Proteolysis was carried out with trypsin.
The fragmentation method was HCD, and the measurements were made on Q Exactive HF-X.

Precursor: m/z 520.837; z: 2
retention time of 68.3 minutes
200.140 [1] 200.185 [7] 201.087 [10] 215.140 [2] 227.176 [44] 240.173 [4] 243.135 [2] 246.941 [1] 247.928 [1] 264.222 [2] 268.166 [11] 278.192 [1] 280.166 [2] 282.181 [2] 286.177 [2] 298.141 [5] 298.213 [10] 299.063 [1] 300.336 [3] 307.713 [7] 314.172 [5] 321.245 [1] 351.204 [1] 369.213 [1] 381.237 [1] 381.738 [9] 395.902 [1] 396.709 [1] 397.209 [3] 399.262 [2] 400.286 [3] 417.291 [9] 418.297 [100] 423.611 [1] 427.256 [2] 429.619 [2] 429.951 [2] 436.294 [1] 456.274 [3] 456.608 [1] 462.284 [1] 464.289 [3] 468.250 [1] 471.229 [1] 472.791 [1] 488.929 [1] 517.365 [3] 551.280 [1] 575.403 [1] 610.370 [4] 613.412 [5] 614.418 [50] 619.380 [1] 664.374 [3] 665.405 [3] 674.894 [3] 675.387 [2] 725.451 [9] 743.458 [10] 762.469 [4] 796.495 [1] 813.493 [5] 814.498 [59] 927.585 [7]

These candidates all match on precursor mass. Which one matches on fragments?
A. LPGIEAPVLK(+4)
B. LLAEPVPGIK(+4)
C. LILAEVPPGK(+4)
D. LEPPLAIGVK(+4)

B (LLAEPVPGIK(+4)).

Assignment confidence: 99%
Marked peaks: internal AE (201.087); b2 (227.176); y2 (264.222); internal PGI (268.166); internal AEP (298.141); b3 (298.213); y6^2+ (307.713); internal LAE (314.172); y3 (321.245); internal PVPG (351.204); internal AEPV (397.209); a4 (399.262); y4-H2O (400.286); y4 (418.297); b4 (427.256); internal PVPGI (464.289); y5 (517.365); y6 (614.418); y7-H2O (725.451); y7 (743.458); y8-H2O (796.495); y8 (814.498); y9 (927.585)